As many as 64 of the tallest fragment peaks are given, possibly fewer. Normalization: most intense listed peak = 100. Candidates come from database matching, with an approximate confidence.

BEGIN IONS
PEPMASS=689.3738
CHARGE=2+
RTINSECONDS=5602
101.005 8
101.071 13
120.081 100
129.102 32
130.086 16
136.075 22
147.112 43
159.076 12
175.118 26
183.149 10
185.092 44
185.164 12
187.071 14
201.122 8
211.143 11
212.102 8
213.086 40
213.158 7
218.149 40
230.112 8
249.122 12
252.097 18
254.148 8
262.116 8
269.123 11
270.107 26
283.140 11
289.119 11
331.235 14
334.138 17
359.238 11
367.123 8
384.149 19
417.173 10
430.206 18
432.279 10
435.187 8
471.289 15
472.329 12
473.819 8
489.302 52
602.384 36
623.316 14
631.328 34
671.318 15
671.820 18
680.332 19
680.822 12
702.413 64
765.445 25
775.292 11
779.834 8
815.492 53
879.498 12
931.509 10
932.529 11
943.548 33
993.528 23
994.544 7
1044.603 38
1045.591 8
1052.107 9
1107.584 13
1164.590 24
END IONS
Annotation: 101.071 [immonium Q] | 120.081 [immonium F] | 159.076 [a(2)] | 175.118 [y(1)] | 187.071 [b(2)] | 334.138 [b(3)] | 359.238 [y(3)] | 417.173 [b(4)-H2O] | 435.187 [b(4)] | 472.329 [y(4)] | 702.413 [y(6)] | 815.492 [y(7)] | 943.548 [y(8)] | 1044.603 [y(9)]
Sequence: DAFTQITELALR, almost certain
Modifications: none
Precursor mass error: +2.2 ppm
Share of listed intensity explained: 32%
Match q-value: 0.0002
Order not shown by the fragments: D1-A2, T7-E8, A10-L11

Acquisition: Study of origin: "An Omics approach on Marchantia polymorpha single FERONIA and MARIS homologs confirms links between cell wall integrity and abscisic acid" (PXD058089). The biological material was derived from Marchantia polymorpha. Experimental condition: run type: fraction series; material: thallus with rhizoids; pooled conditions: Tak-1, Tak-2, Mpfer-1, Mpmri-1; extract: strong cation exchange fractionation; fraction: SCX fraction 6. Peptides were generated by digestion with trypsin. The fragmentation method was HCD, and the measurements were made on Q Exactive Plus.